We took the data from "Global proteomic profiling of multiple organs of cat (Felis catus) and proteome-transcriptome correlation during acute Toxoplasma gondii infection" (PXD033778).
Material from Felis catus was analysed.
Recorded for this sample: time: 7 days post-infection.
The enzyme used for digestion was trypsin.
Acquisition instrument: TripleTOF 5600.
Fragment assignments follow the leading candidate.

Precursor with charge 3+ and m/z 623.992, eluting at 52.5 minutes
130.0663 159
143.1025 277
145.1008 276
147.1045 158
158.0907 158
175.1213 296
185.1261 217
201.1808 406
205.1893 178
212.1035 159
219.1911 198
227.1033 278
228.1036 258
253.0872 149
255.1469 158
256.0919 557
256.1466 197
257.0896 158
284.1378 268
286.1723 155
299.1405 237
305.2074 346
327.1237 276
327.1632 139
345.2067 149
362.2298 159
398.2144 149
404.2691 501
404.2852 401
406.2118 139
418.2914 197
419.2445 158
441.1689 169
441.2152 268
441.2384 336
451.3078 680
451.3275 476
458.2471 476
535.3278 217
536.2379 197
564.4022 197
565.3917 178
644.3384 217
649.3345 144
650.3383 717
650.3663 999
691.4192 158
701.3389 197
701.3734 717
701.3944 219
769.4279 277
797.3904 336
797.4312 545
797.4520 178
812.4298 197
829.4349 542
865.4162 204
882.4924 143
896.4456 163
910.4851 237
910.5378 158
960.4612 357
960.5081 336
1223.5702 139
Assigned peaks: {"y1-NH3": 158.0907, "y1": 175.1213, "b1": 404.2852, "y7-H2O++": 406.2118, "y3": 458.2471, "b2": 535.3278, "b3": 650.3383, "y6": 701.3734, "a4": 769.4279, "b4": 797.4312, "y7": 829.4349, "b5": 910.4851, "y8": 960.4612}
Call: [iTRAQ8plex]-VMDFIMQGSVPWR
Confidence: secure
PTMs: an iTRAQ 8-plex tag on the N-terminus | Elemental formula: C78[13C]7H132N21[15N]O21S2 | Explained intensity: 28% | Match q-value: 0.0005 | Organism: Felis catus | Neutral mass: 1868.954 Da | Residues whose order the peaks leave open: G8-V10, P11-W12